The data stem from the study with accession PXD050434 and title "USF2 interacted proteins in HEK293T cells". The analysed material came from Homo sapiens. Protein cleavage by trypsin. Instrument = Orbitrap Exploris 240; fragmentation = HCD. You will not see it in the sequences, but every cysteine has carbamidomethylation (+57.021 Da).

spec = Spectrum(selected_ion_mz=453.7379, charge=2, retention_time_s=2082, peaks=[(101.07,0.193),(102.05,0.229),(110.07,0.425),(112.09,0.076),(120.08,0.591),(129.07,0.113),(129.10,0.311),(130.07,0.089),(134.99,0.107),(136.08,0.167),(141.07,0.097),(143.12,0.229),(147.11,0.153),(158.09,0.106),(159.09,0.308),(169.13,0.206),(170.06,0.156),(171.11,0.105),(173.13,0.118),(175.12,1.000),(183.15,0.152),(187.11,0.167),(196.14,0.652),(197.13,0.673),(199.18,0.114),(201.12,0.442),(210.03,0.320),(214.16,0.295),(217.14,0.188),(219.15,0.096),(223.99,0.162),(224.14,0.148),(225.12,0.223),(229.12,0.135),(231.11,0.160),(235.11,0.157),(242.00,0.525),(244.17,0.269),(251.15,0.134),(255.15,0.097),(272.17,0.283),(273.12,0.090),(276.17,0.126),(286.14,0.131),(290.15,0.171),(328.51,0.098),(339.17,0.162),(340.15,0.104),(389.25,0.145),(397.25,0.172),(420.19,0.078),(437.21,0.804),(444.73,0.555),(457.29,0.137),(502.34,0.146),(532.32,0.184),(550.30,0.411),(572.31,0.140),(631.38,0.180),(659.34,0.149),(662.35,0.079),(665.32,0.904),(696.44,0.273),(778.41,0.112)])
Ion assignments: 101.07 a(1) | 112.09 R-NH3 immonium | 120.08 F immonium | 158.09 y(1)-NH3 | 175.12 y(1) | 214.16 a(2) | 224.14 b(2)-H2O | 225.12 b(2)-NH3 | 273.12 y(2)-NH3 | 290.15 y(2) | 339.17 b(3)-H2O | 340.15 b(3)-NH3 | 420.19 y(3)-NH3 | 437.21 y(3) | 444.73 precursor-H2O++ | 550.30 y(4) | 665.32 y(5) | 778.41 y(6)
What it could be:
- QLDIFDR (prob. 0.99)
Molecular formula: C40H63N11O13 | Mass error: +0.6 ppm | Share of listed intensity explained: 39% | Bonds covered: 6 of 6 | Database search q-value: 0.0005 | Protein: Centrosomal protein of 290 kDa (CEP290, O15078) | Position in protein: 1417-1423 | Organism: Homo sapiens